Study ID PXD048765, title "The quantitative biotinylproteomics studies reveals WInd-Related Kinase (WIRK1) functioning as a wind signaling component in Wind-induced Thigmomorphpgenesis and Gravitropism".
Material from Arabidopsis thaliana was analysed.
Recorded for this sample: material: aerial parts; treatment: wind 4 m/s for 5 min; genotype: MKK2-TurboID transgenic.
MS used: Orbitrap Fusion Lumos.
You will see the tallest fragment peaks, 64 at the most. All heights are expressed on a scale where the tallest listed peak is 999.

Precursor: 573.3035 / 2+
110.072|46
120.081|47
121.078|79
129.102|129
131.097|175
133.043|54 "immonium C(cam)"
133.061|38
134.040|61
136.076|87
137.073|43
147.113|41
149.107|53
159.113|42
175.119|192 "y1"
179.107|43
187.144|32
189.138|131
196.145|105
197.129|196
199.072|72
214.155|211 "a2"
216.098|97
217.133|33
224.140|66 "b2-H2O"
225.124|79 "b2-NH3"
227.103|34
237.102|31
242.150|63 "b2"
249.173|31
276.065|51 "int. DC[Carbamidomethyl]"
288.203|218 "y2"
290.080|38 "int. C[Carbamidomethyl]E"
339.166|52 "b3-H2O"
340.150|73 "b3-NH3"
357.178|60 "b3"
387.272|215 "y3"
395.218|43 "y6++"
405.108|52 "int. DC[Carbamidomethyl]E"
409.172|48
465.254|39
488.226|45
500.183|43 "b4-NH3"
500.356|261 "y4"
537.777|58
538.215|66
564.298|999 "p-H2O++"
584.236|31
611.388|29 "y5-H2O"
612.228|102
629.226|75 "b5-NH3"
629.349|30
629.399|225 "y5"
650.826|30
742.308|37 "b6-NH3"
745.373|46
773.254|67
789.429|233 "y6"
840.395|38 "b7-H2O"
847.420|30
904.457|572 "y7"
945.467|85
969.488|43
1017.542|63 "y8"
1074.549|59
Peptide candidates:
- QLDC[Carbamidomethyl]EIVIR, 50%
- QLDC[Carbamidomethyl]ELVIR, 50%
I/L variants: identical fragment masses.
Neutral mass: 1144.592 Da